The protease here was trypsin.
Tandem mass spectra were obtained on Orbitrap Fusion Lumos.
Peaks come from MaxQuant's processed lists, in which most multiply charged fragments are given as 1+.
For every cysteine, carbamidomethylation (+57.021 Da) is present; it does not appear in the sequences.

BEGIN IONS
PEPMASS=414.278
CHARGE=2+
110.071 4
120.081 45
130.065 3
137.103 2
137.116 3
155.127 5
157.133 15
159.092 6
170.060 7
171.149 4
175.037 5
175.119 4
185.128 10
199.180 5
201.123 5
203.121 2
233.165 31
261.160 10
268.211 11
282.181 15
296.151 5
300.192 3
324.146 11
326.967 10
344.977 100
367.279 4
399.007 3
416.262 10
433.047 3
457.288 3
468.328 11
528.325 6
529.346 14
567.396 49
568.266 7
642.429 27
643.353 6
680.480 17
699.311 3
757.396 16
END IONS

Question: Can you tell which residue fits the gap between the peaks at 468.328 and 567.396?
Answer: Measured gap 99.068 versus residue mass 99.068: a match to valine (V).

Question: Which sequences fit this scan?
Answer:
* FLVTVIK(+8.01): 99%

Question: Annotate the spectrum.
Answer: imm F (120.081); y1-H2O (137.116); y1 (155.127); a2 (233.165); b2 (261.160); y2 (268.211); internal VTV-H2O (282.181); internal VTV (300.192); y3 (367.279); y4 (468.328); y5 (567.396); y6 (680.480)

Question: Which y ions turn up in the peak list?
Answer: y1, y2, y3, y4, y5 and y6.

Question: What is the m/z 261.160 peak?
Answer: The peak at m/z 261.160 is assigned to b2, which represents the first 2 residues (FL), charge 1+.

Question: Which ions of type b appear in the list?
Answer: b2.

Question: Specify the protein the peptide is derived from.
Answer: Exportin-1 (XPO1, O14980), residues 516 to 522.